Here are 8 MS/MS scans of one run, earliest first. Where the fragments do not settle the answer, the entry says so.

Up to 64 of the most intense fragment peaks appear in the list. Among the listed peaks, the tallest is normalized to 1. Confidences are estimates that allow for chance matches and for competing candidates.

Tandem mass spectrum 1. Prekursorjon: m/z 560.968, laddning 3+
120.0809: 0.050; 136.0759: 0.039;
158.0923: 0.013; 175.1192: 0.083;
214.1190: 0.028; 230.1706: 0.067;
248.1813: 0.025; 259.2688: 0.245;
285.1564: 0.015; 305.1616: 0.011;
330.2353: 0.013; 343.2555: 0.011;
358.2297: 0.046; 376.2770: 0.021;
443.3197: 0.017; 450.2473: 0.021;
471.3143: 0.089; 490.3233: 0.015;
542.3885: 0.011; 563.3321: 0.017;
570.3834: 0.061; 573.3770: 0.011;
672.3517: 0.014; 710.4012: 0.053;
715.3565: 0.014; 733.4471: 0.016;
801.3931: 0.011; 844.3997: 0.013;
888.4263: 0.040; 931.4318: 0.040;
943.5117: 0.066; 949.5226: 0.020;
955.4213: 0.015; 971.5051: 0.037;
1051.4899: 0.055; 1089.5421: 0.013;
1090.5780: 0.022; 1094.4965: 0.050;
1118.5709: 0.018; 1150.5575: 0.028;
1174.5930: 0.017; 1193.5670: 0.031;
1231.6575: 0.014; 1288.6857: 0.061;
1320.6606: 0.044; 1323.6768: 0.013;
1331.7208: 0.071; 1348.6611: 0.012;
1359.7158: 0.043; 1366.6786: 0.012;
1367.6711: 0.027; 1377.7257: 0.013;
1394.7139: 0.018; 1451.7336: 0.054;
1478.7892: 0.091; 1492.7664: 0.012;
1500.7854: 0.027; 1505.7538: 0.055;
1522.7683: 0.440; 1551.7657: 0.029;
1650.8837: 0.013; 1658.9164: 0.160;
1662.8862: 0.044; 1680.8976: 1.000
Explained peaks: 120.0809 [imm(F)], 136.0759 [imm(Y)], 158.0923 [y1-NH3], 175.1192 [y1], 230.1706 [cleaved tag], 305.1616 [y2-NH3], 330.2353 [a2], 358.2297 [b2], 443.3197 [a3], 450.2473 [y4], 471.3143 [b3], 542.3885 [a4], 563.3321 [y5], 570.3834 [b4], 710.4012 [y6], 733.4471 [b5], 844.3997 [y7-NH3], 931.4318 [y8-NH3], 943.5117 [a7], 971.5051 [b7], 1090.5780 [a8], 1094.4965 [y9-NH3], 1118.5709 [b8], 1193.5670 [y10-NH3], 1231.6575 [b9], 1288.6857 [b10], 1323.6768 [y11], 1331.7208 [a11], 1359.7158 [b11], 1394.7139 [y12], 1680.8976 [parent]
Top candidate: (+229.16)-GAIVYSEFIGAFR and a sodium ion in place of a proton (+21.982 Da), position not fixed by the fragments
Estimated confidence: 0.90
Alternatives: nothing close
Precursor neutral mass: 1679.882 Da

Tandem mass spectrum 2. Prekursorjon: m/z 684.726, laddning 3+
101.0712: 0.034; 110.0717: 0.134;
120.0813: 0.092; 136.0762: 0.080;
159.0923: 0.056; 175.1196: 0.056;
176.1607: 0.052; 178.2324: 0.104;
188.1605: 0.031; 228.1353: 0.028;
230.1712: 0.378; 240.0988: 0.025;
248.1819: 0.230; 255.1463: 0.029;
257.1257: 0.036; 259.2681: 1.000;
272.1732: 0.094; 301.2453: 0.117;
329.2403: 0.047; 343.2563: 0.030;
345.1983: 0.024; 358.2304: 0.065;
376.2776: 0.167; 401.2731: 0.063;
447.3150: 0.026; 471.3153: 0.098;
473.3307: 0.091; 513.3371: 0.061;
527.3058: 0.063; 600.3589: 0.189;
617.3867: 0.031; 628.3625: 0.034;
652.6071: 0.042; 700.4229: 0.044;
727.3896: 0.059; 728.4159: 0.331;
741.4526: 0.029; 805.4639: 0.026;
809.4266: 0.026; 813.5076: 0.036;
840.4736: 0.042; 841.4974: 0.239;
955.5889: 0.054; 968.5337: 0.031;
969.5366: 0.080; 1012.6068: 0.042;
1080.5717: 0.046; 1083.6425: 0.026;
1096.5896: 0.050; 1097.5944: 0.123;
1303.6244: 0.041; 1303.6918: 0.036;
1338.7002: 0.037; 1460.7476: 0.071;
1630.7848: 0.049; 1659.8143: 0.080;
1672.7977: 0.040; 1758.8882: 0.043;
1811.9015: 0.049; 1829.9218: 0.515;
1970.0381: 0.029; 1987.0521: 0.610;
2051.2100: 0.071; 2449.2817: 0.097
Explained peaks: 101.0712 [imm(Q)], 175.1196 [y1], 230.1712 [cleaved tag], 255.1463 [y2-NH3], 272.1732 [y2], 358.2304 [b1], 471.3153 [b2], 600.3589 [b3], 700.4229 [a4], 727.3896 [y6], 728.4159 [b4], 813.5076 [a5], 840.4736 [y7], 841.4974 [b5], 968.5337 [y8], 969.5366 [y8 iso1], 1096.5896 [y9], 1097.5944 [y9 iso1]
Top candidate: (+229.16)-QLEQLIQQLNQNVPR isolated at M+2
Estimated confidence: 0.95
Alternatives: nothing close
Matched intensity: 30%; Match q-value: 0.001; Precursor neutral mass: 2051.156 Da (M+2 peak)

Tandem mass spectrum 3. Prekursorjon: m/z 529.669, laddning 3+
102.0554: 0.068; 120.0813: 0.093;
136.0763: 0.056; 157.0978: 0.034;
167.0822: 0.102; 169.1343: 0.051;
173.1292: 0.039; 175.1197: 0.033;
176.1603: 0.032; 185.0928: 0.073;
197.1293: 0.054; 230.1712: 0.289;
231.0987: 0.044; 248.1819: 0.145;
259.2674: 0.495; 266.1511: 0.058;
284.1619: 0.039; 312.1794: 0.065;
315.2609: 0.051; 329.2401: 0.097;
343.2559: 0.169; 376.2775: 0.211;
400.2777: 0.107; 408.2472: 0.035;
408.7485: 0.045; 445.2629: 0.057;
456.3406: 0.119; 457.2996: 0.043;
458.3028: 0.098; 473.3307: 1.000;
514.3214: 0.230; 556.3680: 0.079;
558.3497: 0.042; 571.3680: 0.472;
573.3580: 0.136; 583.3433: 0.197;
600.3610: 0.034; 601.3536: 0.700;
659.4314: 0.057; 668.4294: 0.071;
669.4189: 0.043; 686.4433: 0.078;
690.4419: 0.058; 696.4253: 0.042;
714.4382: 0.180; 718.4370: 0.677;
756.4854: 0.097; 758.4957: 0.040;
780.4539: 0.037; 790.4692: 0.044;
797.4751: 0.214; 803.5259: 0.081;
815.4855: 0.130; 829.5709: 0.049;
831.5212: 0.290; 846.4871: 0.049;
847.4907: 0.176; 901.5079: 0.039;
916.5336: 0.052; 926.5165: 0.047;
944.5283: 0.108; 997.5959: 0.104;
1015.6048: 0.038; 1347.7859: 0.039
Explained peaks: 120.0813 [imm(F)], 230.1712 [cleaved tag], 266.1511 [int PSV-H2O], 284.1619 [int PSV], 315.2609 [a1], 343.2559 [b1], 376.2775 [y1], 456.3406 [b2], 473.3307 [y2], 571.3680 [b3], 659.4314 [y4], 690.4419 [a4], 718.4370 [b4], 756.4854 [y5], 803.5259 [a5], 831.5212 [b5], 997.5959 [b7-H2O], 1015.6048 [b7]
Top candidate: (+229.16)-LLN(+0.98)FLPSVPK(+229.16)
Estimated confidence: 0.99
Alternatives: nothing close
Matched intensity: 46%; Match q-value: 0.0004; Precursor neutral mass: 1585.985 Da

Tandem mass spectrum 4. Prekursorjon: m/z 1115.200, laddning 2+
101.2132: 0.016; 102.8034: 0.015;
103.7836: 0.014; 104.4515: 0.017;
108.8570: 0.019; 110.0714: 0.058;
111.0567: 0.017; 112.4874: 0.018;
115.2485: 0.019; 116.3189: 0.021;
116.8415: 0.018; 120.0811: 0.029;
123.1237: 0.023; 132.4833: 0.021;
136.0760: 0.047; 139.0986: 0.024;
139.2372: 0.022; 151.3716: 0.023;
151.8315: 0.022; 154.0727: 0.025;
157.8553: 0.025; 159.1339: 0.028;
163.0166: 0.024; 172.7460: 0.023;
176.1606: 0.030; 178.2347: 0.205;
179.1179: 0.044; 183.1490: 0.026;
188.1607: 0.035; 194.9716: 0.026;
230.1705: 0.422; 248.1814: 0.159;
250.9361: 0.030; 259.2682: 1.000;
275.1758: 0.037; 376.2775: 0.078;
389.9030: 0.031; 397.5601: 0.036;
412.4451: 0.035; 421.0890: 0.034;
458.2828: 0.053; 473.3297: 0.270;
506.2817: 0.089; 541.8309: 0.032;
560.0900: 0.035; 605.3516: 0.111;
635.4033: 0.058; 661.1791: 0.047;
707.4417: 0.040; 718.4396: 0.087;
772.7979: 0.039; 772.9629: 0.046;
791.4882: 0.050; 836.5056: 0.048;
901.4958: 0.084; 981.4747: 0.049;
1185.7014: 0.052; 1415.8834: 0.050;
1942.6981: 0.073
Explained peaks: 120.0811 [imm(F)], 230.1705 [cleaved tag], 376.2775 [y1], 473.3297 [y2], 506.2817 [b2], 605.3516 [b3], 718.4396 [b4]
Top candidate: (+229.16)-FEVLEPLK(+229.16)EVLPK(+229.16) isolated at M+1
Estimated confidence: 0.50
Alternatives: another sequence or form - 0.50
Precursor neutral mass: 2228.385 Da (M+1 peak)

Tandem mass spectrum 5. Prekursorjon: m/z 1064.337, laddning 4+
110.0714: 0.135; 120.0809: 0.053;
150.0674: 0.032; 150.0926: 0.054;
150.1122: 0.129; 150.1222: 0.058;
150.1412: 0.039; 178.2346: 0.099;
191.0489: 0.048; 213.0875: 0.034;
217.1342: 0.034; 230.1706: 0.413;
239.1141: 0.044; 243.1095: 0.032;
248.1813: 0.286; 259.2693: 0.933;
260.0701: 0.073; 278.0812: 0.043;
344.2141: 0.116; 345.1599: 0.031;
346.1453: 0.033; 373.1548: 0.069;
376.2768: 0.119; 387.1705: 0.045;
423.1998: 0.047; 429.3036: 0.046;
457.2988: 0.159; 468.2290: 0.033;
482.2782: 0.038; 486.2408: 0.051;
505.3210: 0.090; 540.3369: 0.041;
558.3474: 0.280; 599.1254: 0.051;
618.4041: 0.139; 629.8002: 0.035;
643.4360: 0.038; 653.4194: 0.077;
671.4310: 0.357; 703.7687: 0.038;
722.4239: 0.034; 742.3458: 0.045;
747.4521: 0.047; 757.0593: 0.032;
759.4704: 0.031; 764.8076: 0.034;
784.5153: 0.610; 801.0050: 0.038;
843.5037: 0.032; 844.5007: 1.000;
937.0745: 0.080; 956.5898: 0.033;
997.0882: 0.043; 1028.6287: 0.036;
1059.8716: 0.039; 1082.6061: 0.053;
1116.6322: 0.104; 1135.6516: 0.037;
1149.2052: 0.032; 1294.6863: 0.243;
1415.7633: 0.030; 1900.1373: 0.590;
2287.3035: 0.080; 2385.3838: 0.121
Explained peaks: 110.0714 [imm(H)], 120.0809 [imm(F)], 213.0875 [int PD], 230.1706 [cleaved tag], 239.1141 [int TH], 243.1095 [int AGN], 344.2141 [b1], 376.2768 [y1], 387.1705 [int PGMT], 429.3036 [a2], 457.2988 [b2], 482.2782 [y6-H2O++], 486.2408 [int PGMTV], 505.3210 [y2], 540.3369 [b3-H2O], 558.3474 [b3], 618.4041 [y3], 643.4360 [a4], 653.4194 [b4-H2O], 671.4310 [b4], 747.4521 [y4], 784.5153 [b5], 844.5007 [y5], 1028.6287 [b7], 1082.6061 [y7], 1294.6863 [y9], 1900.1373 [b13], 2385.3838 [b18]
Top candidate: (+229.16)-NITILPFSAENIK(+229.16)PGMTVIAGNAFPDTHPEIEK(+229.16) isolated at M+2
Estimated confidence: 0.65
Alternatives: (+229.16)-NITILPFSAENIK(+229.16)PGMTVIAGN(+0.98)AFPDTHPEIEK(+229.16) isolated at M+1 - 0.20; (+229.16)-NITILPFSAEN(+0.98)IK(+229.16)PGMTVIAGNAFPDTHPEIEK(+229.16) isolated at M+1 - 0.05
Deamidation and a 13C precursor both add about 1 Da.
Precursor neutral mass: 4253.319 Da (M+2 peak)

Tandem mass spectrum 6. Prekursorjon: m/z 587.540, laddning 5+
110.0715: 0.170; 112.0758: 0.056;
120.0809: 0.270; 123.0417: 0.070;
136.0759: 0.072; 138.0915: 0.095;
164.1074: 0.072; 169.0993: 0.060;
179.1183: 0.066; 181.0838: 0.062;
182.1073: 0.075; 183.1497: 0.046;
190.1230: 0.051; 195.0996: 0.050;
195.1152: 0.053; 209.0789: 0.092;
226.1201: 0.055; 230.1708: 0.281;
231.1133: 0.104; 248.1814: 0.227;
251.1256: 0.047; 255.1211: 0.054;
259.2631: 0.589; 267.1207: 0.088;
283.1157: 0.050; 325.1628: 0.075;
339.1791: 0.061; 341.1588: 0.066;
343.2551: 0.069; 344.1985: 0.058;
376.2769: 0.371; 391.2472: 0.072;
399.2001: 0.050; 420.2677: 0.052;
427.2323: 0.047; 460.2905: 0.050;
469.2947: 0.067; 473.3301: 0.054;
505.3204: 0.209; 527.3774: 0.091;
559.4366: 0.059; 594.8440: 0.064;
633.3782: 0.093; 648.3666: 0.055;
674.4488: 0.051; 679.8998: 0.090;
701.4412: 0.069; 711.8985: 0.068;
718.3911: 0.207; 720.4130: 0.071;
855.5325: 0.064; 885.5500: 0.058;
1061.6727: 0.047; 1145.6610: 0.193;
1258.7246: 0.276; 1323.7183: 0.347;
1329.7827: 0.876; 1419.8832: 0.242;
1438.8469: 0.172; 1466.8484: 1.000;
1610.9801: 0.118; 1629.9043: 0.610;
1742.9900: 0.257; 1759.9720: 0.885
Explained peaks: 110.0715 [imm(H)], 120.0809 [imm(F)], 136.0759 [imm(Y)], 230.1708 [cleaved tag], 376.2769 [y1], 505.3204 [y2], 559.4366 [a1], 633.3782 [y4], 720.4130 [y5], 1145.6610 [b7], 1329.7827 [b9], 1438.8469 [a10], 1466.8484 [b10], 1629.9043 [b11], 1742.9900 [b12]
Top candidate: (+229.16)-K(+229.16)AGSIDDLAHYIIPLFSGAEK(+229.16) isolated at M+1
Estimated confidence: 0.98
Alternatives: nothing close
Matched intensity: 46%; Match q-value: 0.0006; Precursor neutral mass: 2932.664 Da (M+1 peak)

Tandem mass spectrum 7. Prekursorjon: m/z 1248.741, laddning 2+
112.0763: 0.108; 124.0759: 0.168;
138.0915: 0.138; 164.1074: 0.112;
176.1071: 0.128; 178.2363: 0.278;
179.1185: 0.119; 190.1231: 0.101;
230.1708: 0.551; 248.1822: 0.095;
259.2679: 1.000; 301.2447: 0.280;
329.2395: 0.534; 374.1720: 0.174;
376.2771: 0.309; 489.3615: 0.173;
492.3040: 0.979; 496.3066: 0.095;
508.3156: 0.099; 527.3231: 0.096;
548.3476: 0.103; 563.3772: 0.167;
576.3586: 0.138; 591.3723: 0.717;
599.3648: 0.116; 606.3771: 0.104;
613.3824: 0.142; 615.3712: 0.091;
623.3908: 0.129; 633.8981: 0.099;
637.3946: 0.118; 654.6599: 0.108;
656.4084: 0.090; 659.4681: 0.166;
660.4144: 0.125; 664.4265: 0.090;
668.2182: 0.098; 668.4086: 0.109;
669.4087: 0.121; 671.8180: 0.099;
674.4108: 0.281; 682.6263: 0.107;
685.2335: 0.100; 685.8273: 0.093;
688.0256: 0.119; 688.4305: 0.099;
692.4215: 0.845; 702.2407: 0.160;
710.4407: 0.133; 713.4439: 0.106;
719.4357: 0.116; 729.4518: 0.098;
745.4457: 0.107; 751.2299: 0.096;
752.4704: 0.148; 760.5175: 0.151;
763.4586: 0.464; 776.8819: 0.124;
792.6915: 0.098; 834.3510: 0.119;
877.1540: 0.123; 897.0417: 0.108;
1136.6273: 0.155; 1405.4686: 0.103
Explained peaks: 230.1708 [cleaved tag], 301.2447 [a1], 329.2395 [b1], 374.1720 [int PFE], 376.2771 [y1], 489.3615 [y2], 492.3040 [b2], 563.3772 [a3], 591.3723 [b3], 659.4681 [y4], 664.4265 [a4], 674.4108 [b4-H2O], 692.4215 [b4], 745.4457 [b5-H2O], 760.5175 [y5], 763.4586 [b5], 1136.6273 [b8]
Top candidate: (+229.16)-VYVTAPFEVSGTAALTGLIK(+229.16) isolated at M+1
Estimated confidence: 0.90
Alternatives: nothing close
Matched intensity: 49%; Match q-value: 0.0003; Precursor neutral mass: 2495.467 Da (M+1 peak)

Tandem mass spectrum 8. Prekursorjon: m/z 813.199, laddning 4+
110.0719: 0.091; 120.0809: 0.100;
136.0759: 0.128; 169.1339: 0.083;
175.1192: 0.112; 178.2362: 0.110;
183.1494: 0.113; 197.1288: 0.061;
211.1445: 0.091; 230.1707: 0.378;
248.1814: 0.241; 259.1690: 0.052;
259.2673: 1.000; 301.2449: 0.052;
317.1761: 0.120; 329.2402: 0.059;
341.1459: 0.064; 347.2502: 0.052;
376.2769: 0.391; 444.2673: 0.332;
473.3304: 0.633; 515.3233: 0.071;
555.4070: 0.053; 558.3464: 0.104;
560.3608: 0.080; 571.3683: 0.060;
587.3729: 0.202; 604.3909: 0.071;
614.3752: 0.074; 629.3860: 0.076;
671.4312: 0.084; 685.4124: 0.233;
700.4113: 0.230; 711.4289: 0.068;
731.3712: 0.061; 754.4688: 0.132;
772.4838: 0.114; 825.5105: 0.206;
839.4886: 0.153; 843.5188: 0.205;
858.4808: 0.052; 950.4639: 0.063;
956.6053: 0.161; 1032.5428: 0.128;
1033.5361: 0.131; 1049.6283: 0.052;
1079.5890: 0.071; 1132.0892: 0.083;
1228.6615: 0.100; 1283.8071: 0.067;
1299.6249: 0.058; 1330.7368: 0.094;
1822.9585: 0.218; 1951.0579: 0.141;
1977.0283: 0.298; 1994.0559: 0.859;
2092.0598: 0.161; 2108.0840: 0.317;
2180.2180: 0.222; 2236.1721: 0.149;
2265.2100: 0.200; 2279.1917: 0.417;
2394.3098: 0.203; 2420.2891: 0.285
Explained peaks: 175.1192 [y1], 230.1707 [cleaved tag], 558.3464 [b3], 671.4312 [b4], 731.3712 [y6], 754.4688 [b5-H2O], 772.4838 [b5], 825.5105 [b6-H2O], 843.5188 [b6], 956.6053 [b7], 1032.5428 [y9], 1228.6615 [y11]
Top candidate: (+229.16)-SQLLTAIQQLIQNPDQPVSTINLVDDR isolated at M+1
Estimated confidence: 0.85
Alternatives: another sequence or form - 0.15
Matched intensity: 16%; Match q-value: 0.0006; Precursor neutral mass: 3248.767 Da (M+1 peak)

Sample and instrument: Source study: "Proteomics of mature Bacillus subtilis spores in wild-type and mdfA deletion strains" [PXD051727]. The biological source of the sample is Bacillus subtilis PY79. Recorded for this sample: strain: PY79; material: mature spores; extract: high pH reversed-phase peptide fraction; fraction: 7. Digested with trypsin. Run on Orbitrap Fusion.